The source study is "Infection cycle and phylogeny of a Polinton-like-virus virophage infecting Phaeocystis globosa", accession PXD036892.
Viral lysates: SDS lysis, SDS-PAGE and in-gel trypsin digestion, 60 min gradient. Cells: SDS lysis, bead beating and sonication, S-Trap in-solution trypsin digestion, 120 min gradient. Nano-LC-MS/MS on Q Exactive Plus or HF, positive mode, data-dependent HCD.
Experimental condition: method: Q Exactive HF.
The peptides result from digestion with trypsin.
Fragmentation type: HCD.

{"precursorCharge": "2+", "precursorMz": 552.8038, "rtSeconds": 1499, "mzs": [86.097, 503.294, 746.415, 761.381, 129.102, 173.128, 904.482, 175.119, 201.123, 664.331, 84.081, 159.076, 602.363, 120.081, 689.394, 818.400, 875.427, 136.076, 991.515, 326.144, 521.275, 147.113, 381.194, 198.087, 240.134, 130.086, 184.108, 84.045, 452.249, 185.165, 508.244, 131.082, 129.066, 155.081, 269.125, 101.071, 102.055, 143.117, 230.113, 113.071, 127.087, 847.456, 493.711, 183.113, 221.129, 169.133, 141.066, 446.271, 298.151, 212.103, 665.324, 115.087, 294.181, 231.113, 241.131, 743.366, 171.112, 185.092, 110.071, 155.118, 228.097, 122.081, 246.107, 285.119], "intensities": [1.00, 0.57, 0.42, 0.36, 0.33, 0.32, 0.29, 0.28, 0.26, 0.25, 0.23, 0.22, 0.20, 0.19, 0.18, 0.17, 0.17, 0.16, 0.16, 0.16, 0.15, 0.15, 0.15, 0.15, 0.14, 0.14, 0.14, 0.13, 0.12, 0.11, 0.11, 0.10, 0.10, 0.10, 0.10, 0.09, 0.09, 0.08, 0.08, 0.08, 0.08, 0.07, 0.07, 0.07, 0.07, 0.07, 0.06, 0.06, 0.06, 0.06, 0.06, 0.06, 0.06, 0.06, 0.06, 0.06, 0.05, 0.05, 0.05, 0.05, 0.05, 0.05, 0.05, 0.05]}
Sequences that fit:
1. LSGTGSVGATVR, 99%
Modifications: none
Calculated mass: 1103.5935 Da
Intensity explained: 50%
Observed mass: 1103.593 Da
Peaks accounted for:
- imm. L/I, 86.097
- int GA-CO, 101.071
- int GA, 129.066
- int GT-CO, 131.082
- int GT-H2O, 141.066
- int GT, 159.076
- a2, 173.128
- y1, 175.119
- b2-H2O, 183.113
- b2, 201.123
- int GAT-H2O, 212.103
- int SGT-H2O, 228.097
- int GAT, 230.113
- b3-H2O, 240.134
- int SGT, 246.107
- y4, 446.271
- y5, 503.294
- y6, 602.363
- y7, 689.394
- y8, 746.415
- y9, 847.456
- y10, 904.482
- y11, 991.515